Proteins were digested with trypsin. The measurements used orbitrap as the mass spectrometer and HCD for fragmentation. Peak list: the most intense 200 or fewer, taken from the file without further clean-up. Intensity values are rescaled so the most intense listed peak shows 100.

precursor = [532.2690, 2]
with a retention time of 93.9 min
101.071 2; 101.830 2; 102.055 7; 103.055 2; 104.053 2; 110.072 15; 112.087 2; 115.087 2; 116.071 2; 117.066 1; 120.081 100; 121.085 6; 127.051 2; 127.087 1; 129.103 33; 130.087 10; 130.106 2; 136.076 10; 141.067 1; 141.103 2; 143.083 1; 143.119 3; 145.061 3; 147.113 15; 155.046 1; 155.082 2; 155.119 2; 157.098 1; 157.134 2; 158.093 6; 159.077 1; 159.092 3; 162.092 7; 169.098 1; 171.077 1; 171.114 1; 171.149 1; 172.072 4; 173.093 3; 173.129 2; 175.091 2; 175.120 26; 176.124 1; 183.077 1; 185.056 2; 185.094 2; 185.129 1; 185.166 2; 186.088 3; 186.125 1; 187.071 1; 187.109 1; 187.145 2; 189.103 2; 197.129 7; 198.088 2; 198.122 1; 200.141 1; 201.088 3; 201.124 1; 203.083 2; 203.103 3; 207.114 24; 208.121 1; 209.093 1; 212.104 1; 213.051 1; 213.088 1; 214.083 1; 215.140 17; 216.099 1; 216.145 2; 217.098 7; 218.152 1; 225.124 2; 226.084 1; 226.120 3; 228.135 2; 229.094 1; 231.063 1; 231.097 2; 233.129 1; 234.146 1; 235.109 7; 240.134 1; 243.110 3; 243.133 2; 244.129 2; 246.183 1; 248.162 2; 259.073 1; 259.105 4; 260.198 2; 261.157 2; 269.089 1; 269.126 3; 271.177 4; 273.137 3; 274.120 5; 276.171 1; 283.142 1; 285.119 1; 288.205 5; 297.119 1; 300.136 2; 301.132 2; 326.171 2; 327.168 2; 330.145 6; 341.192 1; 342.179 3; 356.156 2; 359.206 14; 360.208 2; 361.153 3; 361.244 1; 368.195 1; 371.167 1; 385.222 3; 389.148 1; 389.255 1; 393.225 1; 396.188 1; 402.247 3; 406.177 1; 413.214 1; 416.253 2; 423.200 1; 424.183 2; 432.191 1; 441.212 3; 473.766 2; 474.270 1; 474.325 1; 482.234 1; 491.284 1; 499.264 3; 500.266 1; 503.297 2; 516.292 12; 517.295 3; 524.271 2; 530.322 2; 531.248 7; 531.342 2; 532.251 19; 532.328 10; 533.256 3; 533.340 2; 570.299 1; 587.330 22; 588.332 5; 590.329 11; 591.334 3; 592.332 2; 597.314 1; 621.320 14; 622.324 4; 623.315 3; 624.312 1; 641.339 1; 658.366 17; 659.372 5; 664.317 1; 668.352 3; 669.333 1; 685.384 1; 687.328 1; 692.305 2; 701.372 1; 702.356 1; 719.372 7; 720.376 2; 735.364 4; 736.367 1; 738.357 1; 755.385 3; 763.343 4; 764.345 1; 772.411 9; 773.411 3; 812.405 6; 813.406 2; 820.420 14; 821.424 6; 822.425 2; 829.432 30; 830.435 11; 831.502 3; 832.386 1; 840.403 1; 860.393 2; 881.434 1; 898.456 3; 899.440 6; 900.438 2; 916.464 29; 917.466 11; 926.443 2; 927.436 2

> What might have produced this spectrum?
  FSGNAANNLR [firm]

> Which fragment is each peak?
y(1) (175.120) | y(2) (288.205) | y(3) (402.247) | y(4) (516.292) | y(5) (587.330) | y(6) (658.366) | y(7) (772.411) | y(8) (829.432) | y(9) (916.464) | b(2) (235.109) | b(4) (406.177) | y(1)-NH3 (158.093) | y(2)-NH3 (271.177) | y(3)-NH3 (385.222) | y(4)-NH3 (499.264) | y(5)-NH3 (570.299) | y(6)-NH3 (641.339) | y(7)-NH3 (755.385) | y(8)-NH3 (812.405) | y(9)-H2O (898.456) | y(9)-NH3 (899.440) | b(2)-H2O (217.098) | b(3)-H2O (274.120) | b(4)-NH3 (389.148) | a(2) (207.114) | int. AA-CO (115.087) | int. SG-CO (117.066) | int. SG-H2O (127.051) | int. AA (143.083) | int. SG (145.061) | int. GN (172.072) | int. NA (186.088) | int. NL-CO (200.141) | int. NL (228.135) | int. NN (229.094) | int. GNA (243.110) | int. SGN (259.105) | int. SGNA (330.145) | int. NNL (342.179) | int. NAAN (371.167) | int. ANNL (413.214) | immonium R-NH3 (112.087) | immonium F (120.081) | immonium F isotope (121.085) | y(1) isotope (176.124) | y(4)-NH3 isotope (500.266) | y(4) isotope (517.295) | y(5) isotope (588.332) | y(6) isotope (659.372) | y(7) isotope (773.411) | y(8)-NH3 isotope (813.406) | y(8) isotope (830.435) | y(9)-NH3 isotope (900.438) | y(9) isotope (917.466)

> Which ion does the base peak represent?
That peak, m/z 120.081, is immonium F: the immonium ion of phenylalanine.

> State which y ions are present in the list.
y1, y2, y3, y4, y5, y6, y7, y8 and y9.